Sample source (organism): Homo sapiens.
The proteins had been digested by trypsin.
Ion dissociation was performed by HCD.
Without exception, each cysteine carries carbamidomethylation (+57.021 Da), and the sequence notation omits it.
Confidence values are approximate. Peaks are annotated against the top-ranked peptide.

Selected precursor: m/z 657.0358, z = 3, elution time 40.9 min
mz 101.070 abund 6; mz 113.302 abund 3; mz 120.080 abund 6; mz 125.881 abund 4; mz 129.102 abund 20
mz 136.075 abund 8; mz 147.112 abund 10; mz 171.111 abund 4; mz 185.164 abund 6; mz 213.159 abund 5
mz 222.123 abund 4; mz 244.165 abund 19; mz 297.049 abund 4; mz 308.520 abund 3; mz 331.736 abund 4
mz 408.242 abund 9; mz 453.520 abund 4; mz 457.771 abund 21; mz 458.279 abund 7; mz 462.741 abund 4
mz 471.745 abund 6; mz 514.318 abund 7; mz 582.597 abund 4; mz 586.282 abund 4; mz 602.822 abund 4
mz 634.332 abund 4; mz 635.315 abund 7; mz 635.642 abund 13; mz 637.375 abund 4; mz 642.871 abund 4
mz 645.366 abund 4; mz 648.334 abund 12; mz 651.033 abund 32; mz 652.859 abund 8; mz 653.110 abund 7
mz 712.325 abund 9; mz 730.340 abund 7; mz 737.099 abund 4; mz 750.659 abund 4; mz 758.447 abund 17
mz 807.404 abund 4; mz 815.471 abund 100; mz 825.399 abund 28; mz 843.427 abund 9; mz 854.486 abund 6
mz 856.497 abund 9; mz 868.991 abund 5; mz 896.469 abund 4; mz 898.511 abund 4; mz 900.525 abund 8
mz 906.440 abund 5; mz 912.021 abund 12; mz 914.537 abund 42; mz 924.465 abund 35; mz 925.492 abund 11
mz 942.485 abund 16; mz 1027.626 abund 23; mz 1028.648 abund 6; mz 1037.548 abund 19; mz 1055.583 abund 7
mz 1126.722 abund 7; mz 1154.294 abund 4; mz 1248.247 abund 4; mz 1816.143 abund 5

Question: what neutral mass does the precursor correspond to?
A neutral mass of 1968.086 Da follows from (m/z − 1.00728) × 3.

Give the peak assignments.
147.112 = y(1) +K | 244.165 = y(2) +P | 758.447 = y(7) | 815.471 = y(8) +G | 408.242 = y(8)(2+) | 914.537 = y(9) +V | 457.771 = y(9)(2+) | 1027.626 = y(10) +L | 514.318 = y(10)(2+) | 856.497 = y(16)(2+) | 171.111 = b(1) +[+42.0106]-K | 730.340 = b(6) | 942.485 = b(8) +IV | 471.745 = b(8)(2+) | 129.102 = y(1)-H2O | 712.325 = b(6)-H2O | 825.399 = b(7)-H2O | 924.465 = b(8)-H2O | 462.741 = b(8)-H2O(2+) | 1037.548 = b(9)-H2O | 651.033 = parent-H2O(3+) | 185.164 = int(IV-CO) | 213.159 = int(IV)

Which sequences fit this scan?
[+42.0106]-KSDIDEIVLVGGSTRIPK (0.99)

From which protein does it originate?
Endoplasmic reticulum chaperone BiP (HSPA5, P11021), residues 353 to 370.